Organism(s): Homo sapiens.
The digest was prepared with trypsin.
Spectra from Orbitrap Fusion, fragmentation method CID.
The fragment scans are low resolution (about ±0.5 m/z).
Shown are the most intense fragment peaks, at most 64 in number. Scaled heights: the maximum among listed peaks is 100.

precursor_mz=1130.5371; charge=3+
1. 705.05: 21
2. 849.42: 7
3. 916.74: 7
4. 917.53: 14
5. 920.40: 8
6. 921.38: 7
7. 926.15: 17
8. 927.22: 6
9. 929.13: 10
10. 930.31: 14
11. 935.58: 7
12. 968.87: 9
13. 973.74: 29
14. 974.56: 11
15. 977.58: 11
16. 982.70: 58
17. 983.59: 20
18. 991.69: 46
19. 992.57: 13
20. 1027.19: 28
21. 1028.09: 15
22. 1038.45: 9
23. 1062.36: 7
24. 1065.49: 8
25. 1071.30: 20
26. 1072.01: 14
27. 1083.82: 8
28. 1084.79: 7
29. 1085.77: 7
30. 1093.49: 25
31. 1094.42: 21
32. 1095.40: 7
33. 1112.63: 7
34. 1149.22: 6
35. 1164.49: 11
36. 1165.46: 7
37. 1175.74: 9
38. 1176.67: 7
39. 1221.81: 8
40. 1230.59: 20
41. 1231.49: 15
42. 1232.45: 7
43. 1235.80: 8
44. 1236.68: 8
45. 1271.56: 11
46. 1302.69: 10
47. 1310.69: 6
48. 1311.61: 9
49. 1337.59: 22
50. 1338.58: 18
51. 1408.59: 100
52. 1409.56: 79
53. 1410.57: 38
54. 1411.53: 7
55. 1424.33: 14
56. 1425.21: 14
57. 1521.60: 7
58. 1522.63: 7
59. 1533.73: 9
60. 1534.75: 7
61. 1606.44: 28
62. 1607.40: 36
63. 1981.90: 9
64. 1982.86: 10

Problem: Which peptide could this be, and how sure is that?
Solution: AHNQDLGLAGSC[+57.0215]LPVFSTLPFAYC[+57.0215]NIHQVC[+57.0215], probability 0.99

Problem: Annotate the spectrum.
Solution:
1408.59,y11
1409.56,y11 isotope
982.70,b19-H2O++
991.69,b19++
1606.44,b29++
1027.19,y17++
1093.49,y8
1337.59,b13
1094.42,y8 isotope
705.05,y11++
1071.30,b29+++
1230.59,b23++
1338.58,b13 isotope
926.15,b18-H2O++
930.31,y7
1424.33,b26++
1271.56,y22++
1164.49,y9
977.58,b10
1982.86,b19 isotope
929.13,y15++
1533.73,b15
1981.90,b19
1038.45,b28+++
1311.61,y10
1083.82,y18++
920.40,b9
1235.80,y21++
1221.81,b23-H2O++
1165.46,y9 isotope
1521.60,y12
1522.63,y12 isotope
849.42,b8
1534.75,b15 isotope
1310.69,b24++
1149.22,b22++

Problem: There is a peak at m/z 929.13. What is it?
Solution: m/z 929.13: y15++, the last 15 residues (FSTLPFAYCNIHQVC), charge 2+.

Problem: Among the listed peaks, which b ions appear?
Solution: b8, b9, b10, b13, b15, b19, b22, b23, b24, b26, b28 and b29.

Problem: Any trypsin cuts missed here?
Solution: None were missed.

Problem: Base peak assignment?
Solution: At m/z 1408.59: y11, corresponding to the last 11 residues (PFAYCNIHQVC), charge 1+.